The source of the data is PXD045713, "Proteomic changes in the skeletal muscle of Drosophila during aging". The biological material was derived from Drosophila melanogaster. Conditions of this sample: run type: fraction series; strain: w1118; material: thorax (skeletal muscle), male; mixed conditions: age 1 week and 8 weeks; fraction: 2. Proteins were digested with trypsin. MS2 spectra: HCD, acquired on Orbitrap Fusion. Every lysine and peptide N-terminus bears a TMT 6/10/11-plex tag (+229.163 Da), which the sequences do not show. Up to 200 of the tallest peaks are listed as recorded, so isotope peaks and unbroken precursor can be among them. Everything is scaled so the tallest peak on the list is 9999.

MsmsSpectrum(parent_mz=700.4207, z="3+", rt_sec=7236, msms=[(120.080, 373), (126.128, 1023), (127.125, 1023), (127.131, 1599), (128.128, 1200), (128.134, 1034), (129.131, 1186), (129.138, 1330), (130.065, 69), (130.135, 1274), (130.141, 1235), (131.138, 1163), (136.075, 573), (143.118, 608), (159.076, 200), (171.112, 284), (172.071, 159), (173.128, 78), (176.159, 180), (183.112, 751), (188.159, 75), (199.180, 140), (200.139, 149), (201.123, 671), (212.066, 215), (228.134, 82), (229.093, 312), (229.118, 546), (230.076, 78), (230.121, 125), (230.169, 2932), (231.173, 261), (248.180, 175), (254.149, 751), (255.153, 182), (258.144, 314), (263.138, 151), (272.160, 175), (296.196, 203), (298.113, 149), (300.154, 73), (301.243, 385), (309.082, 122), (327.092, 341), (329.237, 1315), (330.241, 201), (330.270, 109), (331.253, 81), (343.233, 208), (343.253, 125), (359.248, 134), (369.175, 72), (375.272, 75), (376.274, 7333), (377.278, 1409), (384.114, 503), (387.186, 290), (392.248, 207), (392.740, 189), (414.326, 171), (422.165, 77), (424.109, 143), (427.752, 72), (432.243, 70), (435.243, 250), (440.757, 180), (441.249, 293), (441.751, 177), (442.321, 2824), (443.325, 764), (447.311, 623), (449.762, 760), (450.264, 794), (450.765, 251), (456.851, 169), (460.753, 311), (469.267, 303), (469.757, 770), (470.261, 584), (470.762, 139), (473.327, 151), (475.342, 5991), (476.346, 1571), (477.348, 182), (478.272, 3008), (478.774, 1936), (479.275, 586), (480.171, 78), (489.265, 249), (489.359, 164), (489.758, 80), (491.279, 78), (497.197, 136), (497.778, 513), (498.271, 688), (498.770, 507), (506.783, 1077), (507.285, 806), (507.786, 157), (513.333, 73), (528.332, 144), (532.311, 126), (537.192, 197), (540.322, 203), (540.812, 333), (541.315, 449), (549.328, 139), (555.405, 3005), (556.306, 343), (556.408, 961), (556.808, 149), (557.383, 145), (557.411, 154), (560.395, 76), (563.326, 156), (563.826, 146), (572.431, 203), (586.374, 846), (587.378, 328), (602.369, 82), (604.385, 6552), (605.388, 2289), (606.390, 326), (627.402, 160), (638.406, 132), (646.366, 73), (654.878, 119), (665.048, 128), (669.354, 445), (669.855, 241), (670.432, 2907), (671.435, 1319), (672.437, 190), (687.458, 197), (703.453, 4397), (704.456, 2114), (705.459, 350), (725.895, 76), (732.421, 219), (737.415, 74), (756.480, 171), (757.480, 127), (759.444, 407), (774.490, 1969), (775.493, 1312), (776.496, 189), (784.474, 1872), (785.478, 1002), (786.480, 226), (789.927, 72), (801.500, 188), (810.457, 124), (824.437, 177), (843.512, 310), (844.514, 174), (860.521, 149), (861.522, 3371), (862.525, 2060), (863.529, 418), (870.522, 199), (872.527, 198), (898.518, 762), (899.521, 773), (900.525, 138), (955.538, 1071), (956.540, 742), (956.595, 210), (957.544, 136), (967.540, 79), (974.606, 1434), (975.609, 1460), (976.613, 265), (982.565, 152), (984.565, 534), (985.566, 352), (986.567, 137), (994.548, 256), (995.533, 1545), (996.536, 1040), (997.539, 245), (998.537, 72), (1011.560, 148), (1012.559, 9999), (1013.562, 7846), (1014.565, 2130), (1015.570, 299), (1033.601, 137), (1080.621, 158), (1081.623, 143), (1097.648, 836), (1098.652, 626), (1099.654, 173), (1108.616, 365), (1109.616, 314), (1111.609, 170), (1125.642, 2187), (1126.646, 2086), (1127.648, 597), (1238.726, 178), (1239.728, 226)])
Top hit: VLLDNNGGILSAVEVK, 99%
PTMs: only the fixed ones | Theoretical neutral mass: 2098.2403 Da | Mass error: -0.0 ppm | Cleavages seen: 15 of 15 | Protein's organism: Drosophila melanogaster | Neutral mass: 2098.240 Da | Order not shown by the fragments: none
Labelled peaks:
reporter: 126.128
reporter: 127.125
reporter: 127.131
reporter: 128.128
reporter: 128.134
reporter: 129.131
reporter: 129.138
reporter: 130.135
reporter: 130.141
reporter: 131.138
internal GI-CO: 143.118
internal SA: 159.076
internal GI: 171.112
internal NG: 172.071
internal LS-CO: 173.128
internal LS-H2O: 183.112
internal LS: 201.123
internal GGI: 228.134
internal NN: 229.093
internal LD: 229.118
internal DN: 230.076
internal LD+i: 230.121
intact tag: 230.169
intact tag+i: 231.173
internal LSA-H2O: 254.149
internal LSA-H2O+i: 255.153
internal SAV: 258.144
internal LSA: 272.160
internal AVE: 300.154
a1: 301.243
b1: 329.237
b1+i: 330.241
y1-NH3: 359.248
y1: 376.274
y1+i: 377.278
internal SAVE: 387.186
a2: 414.326
b2: 442.321
b2+i: 443.325
y2: 475.342
y2+i: 476.346
y2+2i: 477.348
b3: 555.405
b3+i: 556.408
b3+2i: 557.411
y3-H2O: 586.374
y3-H2O+i: 587.378
y3: 604.385
y3+i: 605.388
y3+2i: 606.390
b4: 670.432
b4+i: 671.435
b4+2i: 672.437
y4: 703.453
y4+i: 704.456
y4+2i: 705.459
y5-H2O: 756.480
y5-H2O+i: 757.480
y5: 774.490
y5+i: 775.493
y5+2i: 776.496
b5: 784.474
b5+i: 785.478
b5+2i: 786.480
y6-H2O: 843.512
y6-H2O+i: 844.514
y6: 861.522
y6+i: 862.525
y6+2i: 863.529
a6: 870.522
b6: 898.518
b6+i: 899.521
b6+2i: 900.525
b7: 955.538
b7+i: 956.540
y7-H2O: 956.595
b7+2i: 957.544
y7: 974.606
y7+i: 975.609
y7+2i: 976.613
a8: 984.565
a8+i: 985.566
a8+2i: 986.567
b8-H2O: 994.548
b8-NH3: 995.533
b8-NH3+i: 996.536
b8-NH3+2i: 997.539
b8-NH3+3i: 998.537
b8: 1012.559
b8+i: 1013.562
b8+2i: 1014.565
b8+3i: 1015.570
a9: 1097.648
a9+i: 1098.652
a9+2i: 1099.654
b9-NH3: 1108.616
b9-NH3+i: 1109.616
b9: 1125.642
b9+i: 1126.646
b9+2i: 1127.648
b10: 1238.726
b10+i: 1239.728